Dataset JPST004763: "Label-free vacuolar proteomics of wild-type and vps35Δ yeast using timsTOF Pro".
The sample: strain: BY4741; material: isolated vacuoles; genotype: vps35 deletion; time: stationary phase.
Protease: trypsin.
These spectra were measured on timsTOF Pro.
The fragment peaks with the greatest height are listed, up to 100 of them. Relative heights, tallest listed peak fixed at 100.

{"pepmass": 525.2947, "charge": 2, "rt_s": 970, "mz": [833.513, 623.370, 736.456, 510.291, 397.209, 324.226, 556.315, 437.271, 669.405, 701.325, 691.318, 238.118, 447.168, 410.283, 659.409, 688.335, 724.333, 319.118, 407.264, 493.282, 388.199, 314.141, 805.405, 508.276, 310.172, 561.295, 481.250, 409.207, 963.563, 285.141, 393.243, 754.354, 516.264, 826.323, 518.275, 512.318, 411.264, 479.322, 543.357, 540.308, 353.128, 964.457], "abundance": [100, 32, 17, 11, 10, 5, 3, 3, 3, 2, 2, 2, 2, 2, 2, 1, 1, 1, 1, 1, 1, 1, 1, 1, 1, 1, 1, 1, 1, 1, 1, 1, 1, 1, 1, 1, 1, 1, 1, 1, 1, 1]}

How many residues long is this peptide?
9 amino acid residues.

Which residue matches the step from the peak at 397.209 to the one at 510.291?
The spacing comes out at 113.082. That corresponds to leucine or isoleucine (L/I), residue mass 113.084.

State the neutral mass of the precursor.
Evaluating 2 × (m/z − 1.00728) gives 1048.575 Da.

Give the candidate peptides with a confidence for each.
SEPIILSYK
Confidence: 99%
Other possibilities: n/a

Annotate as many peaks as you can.
  310.172 y2
  397.209 y3
  510.291 y4
  623.370 y5
  736.456 y6
  833.513 y7
  314.141 b3
  540.308 b5
  409.207 b4-H2O
  324.226 PII internal

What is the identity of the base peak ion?
m/z 833.513 corresponds to y7, i.e. the last 7 residues (PIILSYK), charge 1+.